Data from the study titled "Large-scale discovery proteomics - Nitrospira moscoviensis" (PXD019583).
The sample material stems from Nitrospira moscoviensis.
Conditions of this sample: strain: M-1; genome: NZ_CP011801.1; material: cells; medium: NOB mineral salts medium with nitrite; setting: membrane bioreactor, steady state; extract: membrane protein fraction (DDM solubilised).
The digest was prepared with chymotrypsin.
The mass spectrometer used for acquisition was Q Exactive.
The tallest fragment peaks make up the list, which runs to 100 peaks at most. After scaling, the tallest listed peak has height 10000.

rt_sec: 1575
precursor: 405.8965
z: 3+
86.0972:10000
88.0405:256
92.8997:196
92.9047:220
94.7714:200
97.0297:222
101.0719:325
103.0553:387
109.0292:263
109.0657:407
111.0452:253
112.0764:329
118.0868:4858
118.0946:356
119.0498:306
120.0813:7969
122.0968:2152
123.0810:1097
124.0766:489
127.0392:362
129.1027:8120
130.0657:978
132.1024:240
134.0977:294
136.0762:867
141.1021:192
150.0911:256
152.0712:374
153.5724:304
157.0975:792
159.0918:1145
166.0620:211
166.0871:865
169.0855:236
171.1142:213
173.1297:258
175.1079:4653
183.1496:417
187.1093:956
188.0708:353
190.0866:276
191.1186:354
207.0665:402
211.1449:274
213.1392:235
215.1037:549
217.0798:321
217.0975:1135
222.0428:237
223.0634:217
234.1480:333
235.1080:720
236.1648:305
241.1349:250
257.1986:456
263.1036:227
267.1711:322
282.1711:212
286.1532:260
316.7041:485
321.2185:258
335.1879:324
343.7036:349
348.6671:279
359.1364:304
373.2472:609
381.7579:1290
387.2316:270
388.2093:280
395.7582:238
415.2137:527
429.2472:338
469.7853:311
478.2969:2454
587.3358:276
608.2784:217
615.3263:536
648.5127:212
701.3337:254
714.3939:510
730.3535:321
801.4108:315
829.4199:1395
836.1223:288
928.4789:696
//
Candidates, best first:
#1 KKGDWVDVIGV	99%
Mods: none
Chemical formula: C56H90N14O16
Precursor mass error: +1.4 ppm
Matched intensity: 50%
Protein match: Large ribosomal subunit protein uL3 (rplC, A0A0K2G9U3)
Protein positions: 100-110
Species: Nitrospira moscoviensis
Peptide ends: one end was not made by the enzyme
Residues the ladder does not order: G3-D4
Fragment matches:
86.10	L/I immonium
88.04	D immonium
118.09	y1
129.10	b2++
157.10	y2-H2O
159.09	W immonium
171.11	int(IG)
175.11	y2
187.11	int(VD-CO)
215.10	int(VD)
257.20	b2
286.15	int(WV)
359.14	int(GDW)
415.21	b7++
429.25	b4
615.33	b5
714.39	b6
829.42	b7
928.48	b8